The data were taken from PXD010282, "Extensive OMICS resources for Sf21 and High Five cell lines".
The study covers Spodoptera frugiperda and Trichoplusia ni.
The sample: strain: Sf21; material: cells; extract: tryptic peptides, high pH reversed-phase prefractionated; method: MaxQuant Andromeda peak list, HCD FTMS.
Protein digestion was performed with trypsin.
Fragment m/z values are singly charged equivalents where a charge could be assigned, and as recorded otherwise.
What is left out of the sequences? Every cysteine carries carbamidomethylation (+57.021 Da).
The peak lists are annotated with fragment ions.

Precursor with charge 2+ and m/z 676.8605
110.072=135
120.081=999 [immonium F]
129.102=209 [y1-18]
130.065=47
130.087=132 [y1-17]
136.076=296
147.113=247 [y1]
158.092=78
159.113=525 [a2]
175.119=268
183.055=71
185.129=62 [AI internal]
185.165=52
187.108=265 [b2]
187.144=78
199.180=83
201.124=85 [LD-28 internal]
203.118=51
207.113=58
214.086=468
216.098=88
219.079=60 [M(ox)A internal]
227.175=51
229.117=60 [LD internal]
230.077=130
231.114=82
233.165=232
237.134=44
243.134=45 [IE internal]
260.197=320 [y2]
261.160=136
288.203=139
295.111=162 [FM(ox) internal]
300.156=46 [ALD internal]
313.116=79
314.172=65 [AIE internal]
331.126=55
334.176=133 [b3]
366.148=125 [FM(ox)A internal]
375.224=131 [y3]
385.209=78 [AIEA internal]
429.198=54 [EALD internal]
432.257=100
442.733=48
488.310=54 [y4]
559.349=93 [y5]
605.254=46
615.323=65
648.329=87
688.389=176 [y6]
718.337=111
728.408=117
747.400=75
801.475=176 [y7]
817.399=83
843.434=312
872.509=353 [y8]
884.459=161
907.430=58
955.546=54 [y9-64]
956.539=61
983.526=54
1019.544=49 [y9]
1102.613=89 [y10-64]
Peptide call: SVFM(ox)AIEALDLK
Confidence in the match: almost certain
Mods: oxidation on M4
Theoretical neutral mass: 1351.7057 Da
Mass error: +0.5 ppm
Matched intensity: 54%
Measured neutral mass: 1351.706 Da